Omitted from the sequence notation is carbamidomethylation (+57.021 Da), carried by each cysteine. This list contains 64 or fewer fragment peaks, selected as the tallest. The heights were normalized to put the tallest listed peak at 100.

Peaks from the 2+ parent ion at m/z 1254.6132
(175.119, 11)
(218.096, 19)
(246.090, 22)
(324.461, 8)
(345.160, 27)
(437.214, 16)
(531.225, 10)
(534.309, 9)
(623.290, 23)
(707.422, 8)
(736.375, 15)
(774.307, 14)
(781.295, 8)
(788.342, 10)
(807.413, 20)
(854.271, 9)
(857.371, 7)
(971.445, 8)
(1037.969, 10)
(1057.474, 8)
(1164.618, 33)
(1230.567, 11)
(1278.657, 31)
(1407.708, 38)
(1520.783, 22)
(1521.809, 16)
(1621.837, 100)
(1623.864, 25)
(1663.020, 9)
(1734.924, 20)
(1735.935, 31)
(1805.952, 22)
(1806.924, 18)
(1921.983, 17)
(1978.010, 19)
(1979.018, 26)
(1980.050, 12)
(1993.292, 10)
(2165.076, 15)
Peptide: NMVDAGDAITIENPFLALWFDR - 0.99
PTMs: none | Molecular formula: C114H170N28O34S | Calculated monoisotopic mass: 2507.2155 Da | Mass error: -1.5 ppm | Matched intensity: 72% | Cleavages seen: 15 of 21 | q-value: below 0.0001 | Order not shown by the fragments: N1-M2, D4-A5, G6-D7, P14-L16, F20-D21
Labelled peaks: [(175.119, "y1+"), (218.096, "a2+"), (246.090, "b2+"), (345.160, "b3+"), (437.214, "y3+"), (531.225, "b5+"), (623.290, "y4+"), (736.375, "y5+"), (774.307, "b8+"), (807.413, "y6+"), (1164.618, "y9+"), (1230.567, "b12+"), (1278.657, "y10+"), (1407.708, "y11+"), (1520.783, "y12+"), (1621.837, "y13+"), (1734.924, "y14+"), (1735.935, "y14+ 13C"), (1805.952, "y15+"), (1978.010, "y17+"), (1979.018, "y17+ 13C")]

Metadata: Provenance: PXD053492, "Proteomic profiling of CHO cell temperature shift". This one is from Cricetulus griseus. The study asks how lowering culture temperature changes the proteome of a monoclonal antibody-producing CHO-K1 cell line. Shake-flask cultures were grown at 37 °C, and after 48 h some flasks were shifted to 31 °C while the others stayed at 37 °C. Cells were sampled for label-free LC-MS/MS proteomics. Conditions of this sample: strain: CHO-K1 (monoclonal antibody producing); material: cells; medium: SFM-II; treatment: temperature shift to 31 °C. Cleaved with trypsin. Precursors were fragmented using HCD; instrument: Orbitrap Eclipse.